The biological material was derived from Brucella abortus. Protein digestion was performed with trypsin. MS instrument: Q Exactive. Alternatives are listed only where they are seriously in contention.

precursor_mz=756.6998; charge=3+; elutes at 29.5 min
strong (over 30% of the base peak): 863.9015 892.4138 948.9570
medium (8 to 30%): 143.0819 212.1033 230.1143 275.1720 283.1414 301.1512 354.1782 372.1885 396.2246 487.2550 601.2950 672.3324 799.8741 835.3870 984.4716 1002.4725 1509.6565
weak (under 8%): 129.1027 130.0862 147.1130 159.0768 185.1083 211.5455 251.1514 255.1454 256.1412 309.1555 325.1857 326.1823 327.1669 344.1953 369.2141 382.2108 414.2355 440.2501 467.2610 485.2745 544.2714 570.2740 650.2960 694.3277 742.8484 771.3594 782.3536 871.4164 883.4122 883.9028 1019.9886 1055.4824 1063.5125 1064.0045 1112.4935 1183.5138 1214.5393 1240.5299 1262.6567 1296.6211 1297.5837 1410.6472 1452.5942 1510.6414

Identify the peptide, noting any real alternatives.
AASAALGGAGGGGRPDMAQAGGPDGAK
How sure: 99%
Alternative assignments: nothing close

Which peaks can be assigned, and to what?
129.1027 is y1-H2O | 130.0862 is y1-NH3 | 143.0819 is b2 | 147.1130 is y1 | 159.0768 is internal-AS | 212.1033 is b3-H2O | 230.1143 is b3 | 275.1720 is y3 | 283.1414 is b4-H2O | 301.1512 is b4 | 344.1953 is a5 | 354.1782 is b5-H2O | 372.1885 is b5 | 467.2610 is b6-H2O | 485.2745 is b6 | 487.2550 is y5 | 544.2714 is y6 | 601.2950 is y7 | 672.3324 is y8 | 742.8484 is y16++ | 771.3594 is y17++ | 799.8741 is y18++ | 835.3870 is y19++ | 863.9015 is y20++ | 871.4164 is y10 | 883.4122 is y21-H2O++ | 883.9028 is y21-NH3++ | 892.4138 is y21++ | 948.9570 is y22++ | 984.4716 is y23++ | 1002.4725 is y11 | 1019.9886 is y24++ | 1063.5125 is y25++ | 1214.5393 is y13 | 1410.6472 is y15-NH3

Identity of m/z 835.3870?
At m/z 835.3870: y19++, corresponding to the last 19 residues (AGGGGRPDMAQAGGPDGAK), charge 2+.

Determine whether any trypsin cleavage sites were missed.
No site was missed.